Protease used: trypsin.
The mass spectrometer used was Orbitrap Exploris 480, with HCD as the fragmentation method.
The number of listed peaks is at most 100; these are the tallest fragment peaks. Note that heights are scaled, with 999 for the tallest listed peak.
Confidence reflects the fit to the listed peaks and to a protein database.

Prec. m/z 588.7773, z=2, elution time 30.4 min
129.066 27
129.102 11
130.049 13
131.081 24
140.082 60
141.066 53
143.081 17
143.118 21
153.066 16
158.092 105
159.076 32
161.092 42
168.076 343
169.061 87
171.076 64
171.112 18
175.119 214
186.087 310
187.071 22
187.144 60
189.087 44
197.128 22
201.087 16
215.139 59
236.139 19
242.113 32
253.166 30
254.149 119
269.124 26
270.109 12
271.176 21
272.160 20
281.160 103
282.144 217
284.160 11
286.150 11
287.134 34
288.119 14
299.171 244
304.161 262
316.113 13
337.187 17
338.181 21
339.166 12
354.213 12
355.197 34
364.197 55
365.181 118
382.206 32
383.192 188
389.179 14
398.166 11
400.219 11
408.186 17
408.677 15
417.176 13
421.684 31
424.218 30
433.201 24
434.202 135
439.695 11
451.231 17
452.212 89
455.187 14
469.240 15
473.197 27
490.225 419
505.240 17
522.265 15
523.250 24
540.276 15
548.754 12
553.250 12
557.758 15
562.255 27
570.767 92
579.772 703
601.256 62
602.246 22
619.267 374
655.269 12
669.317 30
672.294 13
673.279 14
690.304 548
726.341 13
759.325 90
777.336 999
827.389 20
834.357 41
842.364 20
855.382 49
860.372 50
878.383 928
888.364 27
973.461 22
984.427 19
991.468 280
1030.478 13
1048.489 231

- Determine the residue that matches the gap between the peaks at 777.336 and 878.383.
  Gap of 101.047 observed, consistent with residue mass 101.048 for threonine (T).

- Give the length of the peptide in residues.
  Number of residues: 11.

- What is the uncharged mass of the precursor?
  The neutral mass is 1175.540 Da, from (m/z − 1.00728) × 2.

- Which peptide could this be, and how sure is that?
  QGLTSAEGEER, probability 99%

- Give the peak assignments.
  131.081 = SA-CO internal, 141.066 = SA-H2O internal, 143.118 = GL-CO internal, 158.092 = a2, 159.076 = SA internal, 161.092 = TS-CO internal, 168.076 = b2-H2O, 169.061 = b2-NH3, 171.076 = TS-H2O internal, 171.112 = GL internal, 175.119 = y1, 186.087 = b2, 187.071 = EG internal, 187.144 = LT-CO internal, 189.087 = TS internal, 197.128 = LT-H2O internal, 201.087 = AE internal, 215.139 = LT internal, 254.149 = GLT-H2O internal, 270.109 = SAE-H2O internal, 271.176 = a3, 272.160 = GLT internal, 281.160 = b3-H2O, 282.144 = b3-NH3, 286.150 = y2-H2O, 287.134 = y2-NH3, 288.119 = SAE internal, 299.171 = b3, 304.161 = y2, 316.113 = EGE internal, 382.206 = b4-H2O, 383.192 = b4-NH3, 400.219 = b4, 433.201 = y3, 439.695 = y8²⁺, 469.240 = b5-H2O, 473.197 = y4-NH3, 490.225 = y4, 540.276 = b6-H2O, 579.772 = prec-H2O²⁺, 601.256 = y5-H2O, 602.246 = y5-NH3, 619.267 = y5, 669.317 = b7-H2O, 672.294 = y6-H2O, 673.279 = y6-NH3, 690.304 = y6, 726.341 = b8-H2O, 759.325 = y7-H2O, 777.336 = y7, 855.382 = b9-H2O, 860.372 = y8-H2O, 878.383 = y8, 973.461 = y9-H2O, 984.427 = b10-H2O, 991.468 = y9, 1030.478 = y10-H2O, 1048.489 = y10

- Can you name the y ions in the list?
  y1, y2, y3, y4, y5, y6, y7, y8, y9 and y10.

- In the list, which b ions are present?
  b2, b3 and b4.

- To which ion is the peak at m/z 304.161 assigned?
  m/z: 304.161 | Ion: y2 | Description: the last 2 residues (ER), charge 1+

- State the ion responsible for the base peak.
  The ion at m/z 777.336 is y7, corresponding to the last 7 residues (SAEGEER), charge 1+.